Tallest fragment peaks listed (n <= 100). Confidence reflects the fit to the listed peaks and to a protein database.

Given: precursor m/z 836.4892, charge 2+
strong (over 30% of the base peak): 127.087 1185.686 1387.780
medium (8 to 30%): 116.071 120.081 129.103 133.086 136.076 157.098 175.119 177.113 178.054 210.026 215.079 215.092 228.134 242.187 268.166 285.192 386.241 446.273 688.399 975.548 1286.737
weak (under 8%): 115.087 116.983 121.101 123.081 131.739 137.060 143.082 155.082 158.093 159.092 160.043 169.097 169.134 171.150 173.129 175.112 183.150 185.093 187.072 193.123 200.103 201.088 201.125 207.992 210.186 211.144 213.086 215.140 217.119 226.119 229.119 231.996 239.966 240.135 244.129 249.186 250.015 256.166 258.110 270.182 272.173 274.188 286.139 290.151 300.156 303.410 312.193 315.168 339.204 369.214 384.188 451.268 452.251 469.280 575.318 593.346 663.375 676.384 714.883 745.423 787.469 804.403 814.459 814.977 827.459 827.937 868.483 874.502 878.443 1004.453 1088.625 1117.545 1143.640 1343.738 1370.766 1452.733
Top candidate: [Carbamyl]-LKTTPLTSVLEGITR 0.55; else LK[Carbamyl]TTPLTSVLEGITR 0.30; else another sequence or form 0.15
Localization is not certain.
Taxon: Candidatus Nitrospira
Fragment annotation, taking the likeliest candidate:
a1: 129.103
b1: 157.098
y1-NH3: 158.093
y1: 175.119
PL-CO internal: 183.150
EG internal: 187.072
PL internal: 211.144
LT internal: 215.140
b2-NH3: 268.166
b2: 285.192
TTP internal: 300.156
TPL internal: 312.193
b3-NH3: 369.214
b3: 386.241
y4: 446.273
b4-H2O: 469.280
y5: 575.318
y11^2: 593.346
y6: 688.399
y7: 787.469
b8-NH3: 868.483
y8: 874.502
y9: 975.548
y10: 1088.625
y11: 1185.686
y12: 1286.737
y13-NH3: 1370.766
y13: 1387.780

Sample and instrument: organism=Candidatus Nitrospira inopinata. Protease for the digest: trypsin. Note that the data were acquired on Q Exactive HF with HCD fragmentation.